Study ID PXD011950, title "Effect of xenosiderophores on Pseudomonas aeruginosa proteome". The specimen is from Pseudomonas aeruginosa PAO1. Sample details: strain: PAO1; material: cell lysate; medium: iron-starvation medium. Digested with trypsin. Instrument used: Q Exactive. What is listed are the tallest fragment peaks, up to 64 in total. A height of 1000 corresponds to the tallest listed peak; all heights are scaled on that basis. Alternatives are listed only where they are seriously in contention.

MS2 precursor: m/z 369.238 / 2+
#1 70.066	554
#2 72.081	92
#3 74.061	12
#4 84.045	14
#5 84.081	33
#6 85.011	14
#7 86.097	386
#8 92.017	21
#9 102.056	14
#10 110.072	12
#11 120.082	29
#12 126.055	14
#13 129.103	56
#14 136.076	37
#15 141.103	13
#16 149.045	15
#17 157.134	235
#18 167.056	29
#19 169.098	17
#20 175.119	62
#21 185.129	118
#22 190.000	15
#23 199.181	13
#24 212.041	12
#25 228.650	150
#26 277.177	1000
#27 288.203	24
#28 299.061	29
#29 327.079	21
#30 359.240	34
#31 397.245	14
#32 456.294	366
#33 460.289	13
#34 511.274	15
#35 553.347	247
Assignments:
70.066 immonium P
86.097 immonium L/I
141.103 int. AP-CO
157.134 a2
169.098 int. AP
175.119 y1
185.129 b2
228.650 y4²⁺
277.177 y5²⁺
288.203 y2
359.240 y3
456.294 y4
553.347 y5
First choice: LAPPALR
Confidence: 99%
Runners-up: none
Modifications: none | Monoisotopic mass: 736.4596 Da | Bonds covered: 5 of 6 | Source protein: Probable ATP-binding component of ABC transporter (PA4222, Q9HWG7) | Location: 100-106